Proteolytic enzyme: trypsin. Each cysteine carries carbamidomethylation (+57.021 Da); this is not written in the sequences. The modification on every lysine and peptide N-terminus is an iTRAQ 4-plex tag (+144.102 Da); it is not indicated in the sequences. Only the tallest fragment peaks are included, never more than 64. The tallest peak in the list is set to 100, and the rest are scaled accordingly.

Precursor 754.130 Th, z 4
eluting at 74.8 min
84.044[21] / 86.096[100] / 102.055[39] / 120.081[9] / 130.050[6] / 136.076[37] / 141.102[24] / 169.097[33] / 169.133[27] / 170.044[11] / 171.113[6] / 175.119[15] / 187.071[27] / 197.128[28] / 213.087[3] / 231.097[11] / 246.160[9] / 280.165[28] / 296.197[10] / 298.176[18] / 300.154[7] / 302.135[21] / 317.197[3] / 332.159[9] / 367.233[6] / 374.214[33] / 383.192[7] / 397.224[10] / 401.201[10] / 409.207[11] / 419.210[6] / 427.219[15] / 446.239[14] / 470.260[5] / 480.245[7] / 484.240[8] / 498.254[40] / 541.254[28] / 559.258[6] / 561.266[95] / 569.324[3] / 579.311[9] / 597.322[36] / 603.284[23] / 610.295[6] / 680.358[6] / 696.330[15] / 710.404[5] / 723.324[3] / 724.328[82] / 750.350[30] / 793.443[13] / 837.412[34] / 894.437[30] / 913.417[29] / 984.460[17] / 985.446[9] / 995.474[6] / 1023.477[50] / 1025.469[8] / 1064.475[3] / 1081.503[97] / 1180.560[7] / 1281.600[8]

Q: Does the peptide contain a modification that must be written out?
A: Nope.

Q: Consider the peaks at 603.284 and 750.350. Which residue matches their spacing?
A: The gap amounts to 147.066; the matching residue is phenylalanine (F) at residue mass 147.068.

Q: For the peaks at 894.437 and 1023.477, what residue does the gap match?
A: A difference of 129.040 is observed; it matches glutamate (E), residue mass 129.043.

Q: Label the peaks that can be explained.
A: [(86.096, "immonium L/I"), (1081.503, "y_9"), (561.266, "b_4"), (724.328, "b_5"), (1023.477, "b_8"), (498.254, "internal-PVTEA"), (102.055, "immonium E"), (136.076, "immonium Y"), (597.322, "internal-PVTEAV"), (837.412, "b_6"), (374.214, "y_3"), (169.097, "internal-PA"), (750.350, "y_6"), (894.437, "b_7"), (913.417, "y_7"), (280.165, "internal-PVT-H2O"), (197.128, "internal-PV"), (541.254, "y_9²⁺"), (187.071, "internal-GE"), (169.133, "internal-PV-CO"), (141.102, "internal-PA-CO"), (603.284, "y_5"), (84.044, "immonium E-H2O"), (302.135, "internal-TEA"), (298.176, "internal-PVT"), (984.460, "y_8"), (175.119, "y_1"), (696.330, "a_5"), (427.219, "internal-EPVT"), (446.239, "b_3"), (231.097, "internal-TE"), (401.201, "internal-VTEA"), (120.081, "immonium F"), (246.160, "b_1"), (332.159, "internal-PAY"), (1281.600, "y_11"), (300.154, "internal-LGE"), (383.192, "internal-GEPV"), (1180.560, "y_10"), (995.474, "a_8"), (171.113, "internal-LG"), (1064.475, "y_9-NH3"), (317.197, "b_2"), (213.087, "internal-TE-H2O")]

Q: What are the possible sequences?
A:
- TAEDYLGEPVTEAVITVPAYFNDAQR | very strong

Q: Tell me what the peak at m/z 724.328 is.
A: That peak, m/z 724.328, is b_5: the first 5 residues (TAEDY), charge 1+.

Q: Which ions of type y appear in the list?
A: y1, y3, y5, y6, y7, y8, y9, y10 and y11.